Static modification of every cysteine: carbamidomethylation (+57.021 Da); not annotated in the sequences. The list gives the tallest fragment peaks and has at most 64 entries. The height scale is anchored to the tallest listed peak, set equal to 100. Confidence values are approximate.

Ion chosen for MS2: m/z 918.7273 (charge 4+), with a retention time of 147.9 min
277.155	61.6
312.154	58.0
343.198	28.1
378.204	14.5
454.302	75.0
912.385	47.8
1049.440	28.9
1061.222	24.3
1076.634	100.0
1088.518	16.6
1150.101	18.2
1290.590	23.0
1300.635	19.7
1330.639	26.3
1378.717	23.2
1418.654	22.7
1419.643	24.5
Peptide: LYTNPDVIGVETAGALKN(+0.98)IIAVGAGALHGMGYGDNAK
P(correct): 45%
Runners-up: LYTNPDVIGVETAGALKNIIAVGAGALHGMGYGDNAK picked at isotope +1 (prob. 30%)
Deamidation and a 13C precursor both add about 1 Da.
Ion assignments (best match): y(9) = 912.39, y(10) = 1049.44, y(13) = 1290.59, y(15) = 1418.65, y(24) 2+ = 1150.10, y(29) 2+ = 1378.72, b(2) = 277.16, b(3) = 378.20, int(PDV) = 312.15

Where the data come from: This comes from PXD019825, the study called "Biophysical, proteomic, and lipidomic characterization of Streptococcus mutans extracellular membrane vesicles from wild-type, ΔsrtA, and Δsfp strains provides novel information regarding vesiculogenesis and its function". Organism of origin: Streptococcus mutans serotype C. Recorded for this sample: material: cytoplasmic membrane; medium: Terleckyj defined medium; genotype: sfp deletion. Digestion of the proteins employed trypsin. The mass spectrometer was Q Exactive HF.